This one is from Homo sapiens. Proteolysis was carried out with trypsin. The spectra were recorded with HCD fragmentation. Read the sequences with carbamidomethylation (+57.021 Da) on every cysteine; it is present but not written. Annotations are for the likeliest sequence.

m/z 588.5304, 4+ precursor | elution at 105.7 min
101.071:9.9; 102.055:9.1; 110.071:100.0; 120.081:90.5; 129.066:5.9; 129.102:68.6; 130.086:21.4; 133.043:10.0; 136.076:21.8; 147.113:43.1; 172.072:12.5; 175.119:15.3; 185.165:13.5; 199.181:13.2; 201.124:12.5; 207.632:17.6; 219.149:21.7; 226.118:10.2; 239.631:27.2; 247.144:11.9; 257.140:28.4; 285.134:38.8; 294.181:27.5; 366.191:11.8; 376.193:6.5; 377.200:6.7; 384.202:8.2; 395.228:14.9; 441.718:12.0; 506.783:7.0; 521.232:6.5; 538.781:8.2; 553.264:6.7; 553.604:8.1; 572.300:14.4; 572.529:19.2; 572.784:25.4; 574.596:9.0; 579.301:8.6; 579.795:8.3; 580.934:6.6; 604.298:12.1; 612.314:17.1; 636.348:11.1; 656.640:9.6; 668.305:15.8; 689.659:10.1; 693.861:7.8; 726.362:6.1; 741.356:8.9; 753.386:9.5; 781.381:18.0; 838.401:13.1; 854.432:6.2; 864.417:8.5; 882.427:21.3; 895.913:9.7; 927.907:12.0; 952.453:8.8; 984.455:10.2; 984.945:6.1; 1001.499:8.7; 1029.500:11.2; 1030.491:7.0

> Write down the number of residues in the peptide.
18 residues.

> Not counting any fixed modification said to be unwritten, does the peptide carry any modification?
Affirmative: oxidation on M16.

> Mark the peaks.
{"175.119": "y1", "239.631": "y3++", "538.781": "y8++", "604.298": "y9++", "927.907": "y14++", "984.455": "y15++", "656.640": "y15+++", "689.659": "y16+++", "285.134": "b2", "384.202": "b3", "612.314": "b5", "741.356": "b6", "207.632": "y3-CH4SO++", "506.783": "y8-CH4SO++", "572.300": "y9-CH4SO++", "895.913": "y14-CH4SO++", "952.453": "y15-CH4SO++", "366.191": "b3-H2O", "257.140": "a2", "572.529": "parent-CH4SO++++", "101.071": "immonium Q", "102.055": "immonium E", "110.071": "immonium H", "120.081": "immonium F", "133.043": "immonium C(cam)", "572.784": "parent-CH4SO++++ M+1"}

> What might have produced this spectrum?
HFVLDECDKMLEQLDM[Oxidation]RR, high, 98%

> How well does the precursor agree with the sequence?
The mass error is +2.4 ppm, as the calculated m/z is 588.5290.

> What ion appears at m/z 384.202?
The annotation at m/z 384.202 is b3, which stands for the first 3 residues (HFV), charge 1+.

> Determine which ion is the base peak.
The peak at m/z 110.071 comes from immonium H, that is, the immonium ion of histidine.